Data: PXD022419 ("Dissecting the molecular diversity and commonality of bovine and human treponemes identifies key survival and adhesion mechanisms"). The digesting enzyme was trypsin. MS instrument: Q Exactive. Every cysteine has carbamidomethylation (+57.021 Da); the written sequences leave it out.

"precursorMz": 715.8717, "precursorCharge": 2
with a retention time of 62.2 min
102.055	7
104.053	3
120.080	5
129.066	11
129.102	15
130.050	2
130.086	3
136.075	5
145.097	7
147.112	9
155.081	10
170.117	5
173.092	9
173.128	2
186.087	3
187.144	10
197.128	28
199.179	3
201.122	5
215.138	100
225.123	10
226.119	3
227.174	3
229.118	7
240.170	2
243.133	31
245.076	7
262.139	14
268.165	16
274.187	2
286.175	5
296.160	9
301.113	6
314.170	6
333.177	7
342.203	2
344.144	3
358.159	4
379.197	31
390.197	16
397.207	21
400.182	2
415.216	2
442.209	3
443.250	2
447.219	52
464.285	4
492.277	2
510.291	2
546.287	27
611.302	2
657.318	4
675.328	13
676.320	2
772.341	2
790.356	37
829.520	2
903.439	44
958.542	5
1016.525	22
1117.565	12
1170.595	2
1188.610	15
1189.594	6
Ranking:
1. EIATLLDEVGGADK, 0.99
Modifications: none
Molecular formula: C61H103N15O24
Theoretical neutral mass: 1429.7300 Da
Mass error: -0.8 ppm
Explained intensity: 80%
Cleavages seen: 12 of 13
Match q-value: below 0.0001
From protein: Cytoplasmic filament protein A (HMPREF9195_01618, A0AA87TEN0)
Residues: 121-134
Observed mass: 1429.729 Da
Assigned peaks: 102.055: a(1) | 129.066: internal GA | 129.102: y(1)-H2O | 130.086: y(1)-NH3 | 145.097: internal AT-CO | 147.112: y(1) | 155.081: internal AT-H2O | 173.092: internal AT | 186.087: internal GGA | 199.179: internal LL-CO | 201.122: internal LD-CO | 215.138: a(2) | 225.123: b(2)-H2O | 227.174: internal LL | 229.118: internal LD | 243.133: b(2) | 245.076: internal DE | 262.139: y(2) | 286.175: a(3) | 296.160: b(3)-H2O | 301.113: internal GGAD | 314.170: b(3) | 333.177: y(3) | 342.203: internal LLD | 344.144: internal DEV | 358.159: internal LDE | 390.197: y(4) | 397.207: b(4)-H2O | 415.216: b(4) | 443.250: internal TLLD | 447.219: y(5) | 510.291: b(5)-H2O | 546.287: y(6) | 657.318: y(7)-H2O | 675.328: y(7) | 772.341: y(8)-H2O | 790.356: y(8) | 903.439: y(9) | 1016.525: y(10) | 1117.565: y(11) | 1170.595: y(12)-H2O | 1188.610: y(12)